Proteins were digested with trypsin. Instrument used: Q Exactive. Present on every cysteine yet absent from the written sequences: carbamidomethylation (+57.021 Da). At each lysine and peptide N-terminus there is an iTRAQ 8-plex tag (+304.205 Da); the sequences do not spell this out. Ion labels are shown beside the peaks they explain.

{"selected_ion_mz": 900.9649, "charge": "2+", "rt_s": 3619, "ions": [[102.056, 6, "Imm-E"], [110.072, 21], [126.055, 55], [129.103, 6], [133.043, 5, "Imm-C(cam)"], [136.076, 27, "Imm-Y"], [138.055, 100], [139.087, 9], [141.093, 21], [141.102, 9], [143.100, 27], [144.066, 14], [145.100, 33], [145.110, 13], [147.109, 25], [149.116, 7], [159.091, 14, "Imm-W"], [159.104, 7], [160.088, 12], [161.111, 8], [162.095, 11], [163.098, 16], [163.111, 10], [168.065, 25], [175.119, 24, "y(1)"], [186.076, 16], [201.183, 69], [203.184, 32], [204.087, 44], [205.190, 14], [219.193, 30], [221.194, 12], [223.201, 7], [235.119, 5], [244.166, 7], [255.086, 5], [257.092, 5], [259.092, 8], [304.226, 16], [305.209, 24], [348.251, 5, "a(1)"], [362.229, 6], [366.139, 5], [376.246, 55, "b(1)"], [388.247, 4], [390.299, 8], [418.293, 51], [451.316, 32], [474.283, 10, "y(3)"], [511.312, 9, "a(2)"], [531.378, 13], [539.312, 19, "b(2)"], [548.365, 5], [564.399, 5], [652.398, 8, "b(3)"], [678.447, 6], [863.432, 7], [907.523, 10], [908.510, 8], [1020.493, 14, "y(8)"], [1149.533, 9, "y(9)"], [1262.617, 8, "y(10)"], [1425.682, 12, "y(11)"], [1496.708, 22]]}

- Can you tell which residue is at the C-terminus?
  Arginine, symbol R.

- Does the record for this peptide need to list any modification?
  No, nothing to report.

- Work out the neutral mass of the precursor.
  1799.915 Da, obtained as 2 × (m/z − 1.00728).

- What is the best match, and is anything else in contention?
  1) AYLEGTCVEWLR - near certain, 99%

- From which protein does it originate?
  HLA class I histocompatibility antigen, C alpha chain (HLA-C, P10321), residues 182 to 193.

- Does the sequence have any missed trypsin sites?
  None present.